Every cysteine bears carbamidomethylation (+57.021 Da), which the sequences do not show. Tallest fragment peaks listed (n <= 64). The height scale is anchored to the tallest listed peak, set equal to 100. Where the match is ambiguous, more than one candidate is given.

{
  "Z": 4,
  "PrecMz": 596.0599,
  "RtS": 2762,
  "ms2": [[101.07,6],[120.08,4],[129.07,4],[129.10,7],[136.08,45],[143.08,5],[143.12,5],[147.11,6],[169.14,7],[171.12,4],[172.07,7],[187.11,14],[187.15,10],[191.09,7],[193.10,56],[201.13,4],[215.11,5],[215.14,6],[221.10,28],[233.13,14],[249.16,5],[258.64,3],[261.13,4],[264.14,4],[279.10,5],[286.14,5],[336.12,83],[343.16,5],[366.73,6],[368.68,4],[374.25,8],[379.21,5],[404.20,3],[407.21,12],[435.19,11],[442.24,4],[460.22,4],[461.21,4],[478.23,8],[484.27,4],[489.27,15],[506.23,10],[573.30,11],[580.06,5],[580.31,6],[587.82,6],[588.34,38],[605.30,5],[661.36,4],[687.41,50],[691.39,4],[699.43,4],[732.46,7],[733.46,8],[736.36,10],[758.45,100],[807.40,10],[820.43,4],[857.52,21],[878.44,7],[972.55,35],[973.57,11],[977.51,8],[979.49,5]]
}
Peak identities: {"379.21": "y3+", "258.64": "y4++", "573.30": "y5+", "736.36": "y6+", "368.68": "y6++", "807.40": "y7+", "404.20": "y7++", "878.44": "y8+", "979.49": "y9+", "261.13": "b2+", "233.13": "a2+", "580.06": "p-CH4SO++++", "101.07": "Imm-Q", "120.08": "Imm-F", "136.08": "Imm-Y", "580.31": "p-CH4SO++++ M+1"}
Sequences that fit:
  M[Oxidation]LDLQRPIYQQTAAYGHFGR (confidence 0.90)
Modifications: oxidation on M1
Molecular formula: C106H161N31O30S
Theoretical neutral mass: 2380.1746 Da
Precursor error: +15.0 ppm
From protein: S-adenosylmethionine synthase (metK, A0AAW9K2M7)
Location: 355-374
Taxon: Carnobacterium maltaromaticum
Observed mass: 2380.210 Da
Another precursor seems to contribute: GYDVAVVDNLK/2 at m/z 596.82, with y1+ 147.11, b2+ 221.10, b3+ 336.12, y3+ 374.25, b4+ 435.19, y4+ 489.27, b5+ 506.23, y5+ 588.34, b6+ 605.30, y6+ 687.41, y7+ 758.45, y8+ 857.52, y9+ 972.55

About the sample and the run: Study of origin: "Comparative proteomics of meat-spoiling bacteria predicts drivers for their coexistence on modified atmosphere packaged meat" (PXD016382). Protease for the digest: trypsin. The mass spectrometer used was Q Exactive HF-X, with HCD as the fragmentation method.